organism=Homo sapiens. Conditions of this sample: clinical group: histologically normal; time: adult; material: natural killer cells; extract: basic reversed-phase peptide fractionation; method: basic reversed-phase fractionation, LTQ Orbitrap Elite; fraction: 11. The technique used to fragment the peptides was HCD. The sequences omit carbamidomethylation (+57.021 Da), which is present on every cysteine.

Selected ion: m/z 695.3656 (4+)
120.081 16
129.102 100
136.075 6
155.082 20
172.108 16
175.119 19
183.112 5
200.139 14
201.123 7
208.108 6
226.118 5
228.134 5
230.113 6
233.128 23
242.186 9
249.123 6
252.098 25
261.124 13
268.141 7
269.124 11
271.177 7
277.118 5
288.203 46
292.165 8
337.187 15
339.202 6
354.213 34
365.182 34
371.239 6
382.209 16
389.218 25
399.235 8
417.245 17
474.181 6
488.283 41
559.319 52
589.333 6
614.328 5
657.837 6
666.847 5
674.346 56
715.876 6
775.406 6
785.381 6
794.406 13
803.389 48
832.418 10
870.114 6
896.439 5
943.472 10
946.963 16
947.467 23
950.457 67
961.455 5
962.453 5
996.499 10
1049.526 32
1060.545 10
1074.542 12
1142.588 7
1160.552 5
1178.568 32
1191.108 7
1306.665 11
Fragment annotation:
ion	m/z
y1	175.119
y2	288.203
y3	417.245
y4	488.283
y5	559.319
y6	674.346
y7	803.389
y8	950.457
y9	1049.526
y10	1178.568
y11	1306.665
y14^2	832.418
y15^2	896.439
y16^2	946.963
y17^2	996.499
y18^2	1060.545
b1	172.108
b3	399.235
y2-NH3	271.177
y7-H2O	785.381
y10-H2O	1160.552
b2-H2O	268.141
b2-NH3	269.124
b3-NH3	382.209
a3	371.239
int(VT-H2O)	183.112
int(NL-CO)	200.139
int(VT)	201.123
int(NL)	228.134
int(TQ)	230.113
int(PY-CO)	233.128
int(LK)	242.186
int(FE-CO)	249.123
int(PY)	261.124
int(FE)	277.118
int(YK)	292.165
int(PYK)	389.218
int(TQDE)	474.181
int(PYKVT)	589.333
imm. F	120.081
imm. Y	136.075
y16^2 iso1	947.467
Candidates:
* (+43.01)-KNLPYKVTQDELKEVFEDAAEIR	high, 99%
Modifications: carbamylation on the N-terminus
Calculated mass: 2777.4236 Da
Matched intensity: 68%
Protein match: Nucleolin (NCL, P19338)
Protein positions: 398-420
Order not shown by the fragments: N2-L3, P4-Y5, D10-L12